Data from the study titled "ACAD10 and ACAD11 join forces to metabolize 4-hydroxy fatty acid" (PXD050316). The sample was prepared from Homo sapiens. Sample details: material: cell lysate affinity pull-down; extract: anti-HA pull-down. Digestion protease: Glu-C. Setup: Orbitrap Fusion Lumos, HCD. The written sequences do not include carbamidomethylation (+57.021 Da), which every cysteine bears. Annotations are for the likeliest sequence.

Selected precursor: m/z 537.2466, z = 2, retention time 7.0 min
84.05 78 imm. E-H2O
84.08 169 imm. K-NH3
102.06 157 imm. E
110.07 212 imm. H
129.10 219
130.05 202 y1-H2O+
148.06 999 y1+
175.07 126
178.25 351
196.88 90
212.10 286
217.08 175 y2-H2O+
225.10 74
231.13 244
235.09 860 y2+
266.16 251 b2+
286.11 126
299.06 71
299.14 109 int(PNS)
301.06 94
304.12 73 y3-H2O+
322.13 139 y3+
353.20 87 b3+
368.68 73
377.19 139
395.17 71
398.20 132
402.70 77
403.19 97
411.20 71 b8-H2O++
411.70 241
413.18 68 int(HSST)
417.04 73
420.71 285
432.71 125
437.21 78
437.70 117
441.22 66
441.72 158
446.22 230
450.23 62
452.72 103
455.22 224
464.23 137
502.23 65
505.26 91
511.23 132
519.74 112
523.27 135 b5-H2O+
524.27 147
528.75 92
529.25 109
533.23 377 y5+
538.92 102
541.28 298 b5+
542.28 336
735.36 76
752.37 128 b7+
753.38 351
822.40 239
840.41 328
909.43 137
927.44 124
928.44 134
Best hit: KHSSTPNSSE (99%)
Modified residues: none
Monoisotopic mass: 1072.4785 Da
Neutral mass: 1072.479 Da
Residues whose order the peaks leave open: K1-H2, S4-T5, P6-N7